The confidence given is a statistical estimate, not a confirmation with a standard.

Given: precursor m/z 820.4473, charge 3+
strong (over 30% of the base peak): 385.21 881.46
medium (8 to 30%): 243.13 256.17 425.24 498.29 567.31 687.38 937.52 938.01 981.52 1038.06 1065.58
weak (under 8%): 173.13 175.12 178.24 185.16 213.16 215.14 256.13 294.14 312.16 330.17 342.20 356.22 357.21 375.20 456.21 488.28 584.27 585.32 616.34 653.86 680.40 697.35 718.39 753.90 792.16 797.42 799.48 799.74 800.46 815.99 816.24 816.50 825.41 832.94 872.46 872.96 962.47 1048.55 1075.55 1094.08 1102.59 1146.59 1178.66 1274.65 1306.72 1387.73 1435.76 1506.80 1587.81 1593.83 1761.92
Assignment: [Carbamyl]-VLELSIPASAEQIQHLAGAIAER
Confidence in the match: moderate
Interpreted peaks: {"881.46": "y17^2", "385.21": "b3", "256.17": "b2", "567.31": "b5-18", "981.52": "y19^2", "1065.58": "y10", "937.52": "y9", "243.13": "int LE", "938.01": "y18^2", "687.38": "y7", "498.29": "b4", "1038.06": "y20^2", "800.46": "y8", "1178.66": "y11", "797.42": "y15^2", "616.34": "y6", "872.96": "y17-17^2", "1306.72": "y12", "312.16": "int ELS-18", "1761.92": "y17", "584.27": "int PASAEQ", "1435.76": "y13", "375.20": "y3", "872.46": "y17-18^2", "832.94": "y16^2", "753.90": "y14^2", "1102.59": "y21^2", "175.12": "y1", "456.21": "int PASAE", "680.40": "b6-18", "585.32": "b5", "488.28": "y4", "356.22": "int LEL", "1593.83": "y15", "256.13": "int PAS", "1048.55": "y10-17", "215.14": "int LE-28", "1506.80": "y14", "1094.08": "y21-17^2", "330.17": "int ELS", "653.86": "y12^2", "357.21": "a3", "718.39": "y13^2"}

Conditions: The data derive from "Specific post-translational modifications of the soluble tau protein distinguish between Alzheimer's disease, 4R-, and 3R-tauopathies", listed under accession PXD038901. Sample source (organism): Homo sapiens. The study asks whether post-translational modifications of soluble and aggregated tau distinguish Alzheimer's disease, 4R-tauopathies and 3R-tauopathies. Post mortem cortex from Alzheimer's disease, corticobasal degeneration, Pick's disease, frontotemporal lobar degeneration and non-demented control donors was split into sarkosyl-soluble and sarkosyl-insoluble fractions. These were analysed by untargeted and targeted LC-MS/MS. Sample conditions: material: post mortem brain cortex. Digestion was done with trypsin. Fragmentation was carried out by HCD, with Orbitrap Fusion Lumos as the instrument.